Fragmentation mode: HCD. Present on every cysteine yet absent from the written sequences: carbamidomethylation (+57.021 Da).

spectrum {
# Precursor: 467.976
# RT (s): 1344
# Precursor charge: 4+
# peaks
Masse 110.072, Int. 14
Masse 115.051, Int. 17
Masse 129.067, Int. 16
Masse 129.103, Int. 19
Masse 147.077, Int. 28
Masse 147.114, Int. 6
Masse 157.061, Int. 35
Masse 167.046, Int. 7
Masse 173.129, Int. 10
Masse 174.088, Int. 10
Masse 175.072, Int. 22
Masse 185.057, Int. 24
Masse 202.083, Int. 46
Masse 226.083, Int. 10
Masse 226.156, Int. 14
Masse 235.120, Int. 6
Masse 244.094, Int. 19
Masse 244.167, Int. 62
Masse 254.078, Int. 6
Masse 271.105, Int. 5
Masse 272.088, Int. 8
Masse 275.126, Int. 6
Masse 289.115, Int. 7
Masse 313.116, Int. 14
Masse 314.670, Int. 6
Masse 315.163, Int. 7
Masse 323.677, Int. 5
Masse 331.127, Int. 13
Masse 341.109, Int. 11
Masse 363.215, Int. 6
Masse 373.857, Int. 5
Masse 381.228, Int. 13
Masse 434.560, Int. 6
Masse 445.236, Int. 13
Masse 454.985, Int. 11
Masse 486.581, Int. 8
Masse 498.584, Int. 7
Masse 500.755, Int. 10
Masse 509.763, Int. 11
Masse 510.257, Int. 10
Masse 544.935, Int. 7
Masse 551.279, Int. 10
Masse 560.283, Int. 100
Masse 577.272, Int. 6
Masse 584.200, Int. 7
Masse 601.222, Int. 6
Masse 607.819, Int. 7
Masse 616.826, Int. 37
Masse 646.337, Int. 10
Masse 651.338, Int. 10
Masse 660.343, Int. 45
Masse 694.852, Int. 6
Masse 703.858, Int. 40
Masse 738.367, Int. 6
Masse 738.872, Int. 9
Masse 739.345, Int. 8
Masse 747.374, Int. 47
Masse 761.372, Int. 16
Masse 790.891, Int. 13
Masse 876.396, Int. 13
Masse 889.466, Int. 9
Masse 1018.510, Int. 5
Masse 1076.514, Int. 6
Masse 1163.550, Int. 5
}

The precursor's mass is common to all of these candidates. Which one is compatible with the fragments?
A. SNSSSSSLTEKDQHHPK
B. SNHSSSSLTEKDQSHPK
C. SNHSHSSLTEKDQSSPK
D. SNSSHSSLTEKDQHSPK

SNSSSSSLTEKDQHHPK (A). b and y ions matched to peaks: 19 for A, 4 for B, 4 for C and 7 for D.

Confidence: very high
Ion assignments:
- y1 +K, 147.114
- y2 +P, 244.167
- y3 +H, 381.228
- y5 2+ +QH, 323.677
- y6 +D, 761.372
- y7 +K, 889.466
- y7 2+, 445.236
- y8 +E, 1018.510
- y8 2+, 509.763
- y9 2+ +T, 560.283
- y9 3+, 373.857
- y10 2+ +L, 616.826
- y11 2+ +S, 660.343
- y12 2+ +S, 703.858
- y13 2+ +S, 747.374
- y13 3+, 498.584
- y14 2+ +S, 790.891
- b2 +SN, 202.083
- b3 +S, 289.115
- y1-H2O, 129.103
- y2-H2O, 226.156
- y3-H2O, 363.215
- y5-NH3 2+, 315.163
- y8-H2O 2+, 500.755
- y9-H2O 2+, 551.279
- y10-H2O 2+, 607.819
- y11-H2O 2+, 651.338
- y12-H2O 2+, 694.852
- y13-H2O 2+, 738.367
- b2-NH3, 185.057
- b3-H2O, 271.105
- b3-NH3, 272.088
- a2, 174.088
- int(SS-CO), 147.077
- int(SS-H2O), 157.061
- int(SS), 175.072
- int(HP), 235.120
- int(DQ), 244.094
- int(HH), 275.126
- imm(H), 110.072
- y13-H2O 2+ isotope, 738.872